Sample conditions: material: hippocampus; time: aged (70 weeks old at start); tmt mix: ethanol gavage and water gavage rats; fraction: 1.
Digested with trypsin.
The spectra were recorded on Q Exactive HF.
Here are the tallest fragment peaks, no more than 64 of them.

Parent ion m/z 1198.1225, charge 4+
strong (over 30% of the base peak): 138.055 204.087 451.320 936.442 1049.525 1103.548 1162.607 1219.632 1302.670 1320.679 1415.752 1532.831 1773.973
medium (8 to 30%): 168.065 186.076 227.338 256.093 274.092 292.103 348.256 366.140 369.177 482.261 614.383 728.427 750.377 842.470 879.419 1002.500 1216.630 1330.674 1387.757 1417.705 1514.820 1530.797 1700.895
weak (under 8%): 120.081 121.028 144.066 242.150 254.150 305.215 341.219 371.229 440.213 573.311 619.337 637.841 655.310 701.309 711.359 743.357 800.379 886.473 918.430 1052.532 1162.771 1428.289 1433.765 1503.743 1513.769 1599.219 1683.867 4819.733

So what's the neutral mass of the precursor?
4788.461 Da [(m/z − 1.00728) × 4].

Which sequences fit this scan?
(+304.21)-QEGMEGLLGTLVQLLGSDDINVVTC(+57.02)AAGILSNLTC(+57.02)NNYK(+304.21)
Probability: 0.98

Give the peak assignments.
m/z 242.150: int. QL
m/z 305.215: cleaved tag
m/z 341.219: int. LVQ
m/z 371.229: int. GTLV
m/z 451.320: y1
m/z 614.383: y2
m/z 619.337: b3
m/z 728.427: y3
m/z 750.377: b4
m/z 842.470: y4
m/z 879.419: b5
m/z 886.473: y13^2+
m/z 918.430: b6-H2O
m/z 936.442: b6
m/z 1002.500: y5
m/z 1049.525: b7
m/z 1052.532: y16^2+
m/z 1103.548: y6
m/z 1162.607: b8
m/z 1216.630: y7
m/z 1219.632: b9
m/z 1302.670: b10-H2O
m/z 1320.679: b10
m/z 1330.674: y8
m/z 1415.752: b11-H2O
m/z 1417.705: y9
m/z 1433.765: b11
m/z 1513.769: y10-NH3
m/z 1514.820: b12-H2O
m/z 1530.797: y10
m/z 1532.831: b12
m/z 1683.867: y12-NH3
m/z 1700.895: y12
m/z 1773.973: b14

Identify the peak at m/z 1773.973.
The peak at m/z 1773.973 is the ion b14, which here means the first 14 residues (QEGMEGLLGTLVQL), charge 1+.

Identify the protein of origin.
Catenin beta-1 (Ctnnb1, Q9WU82), residues 395 to 433.

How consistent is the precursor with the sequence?
-0.5 ppm, based on a calculated m/z of 1198.1231.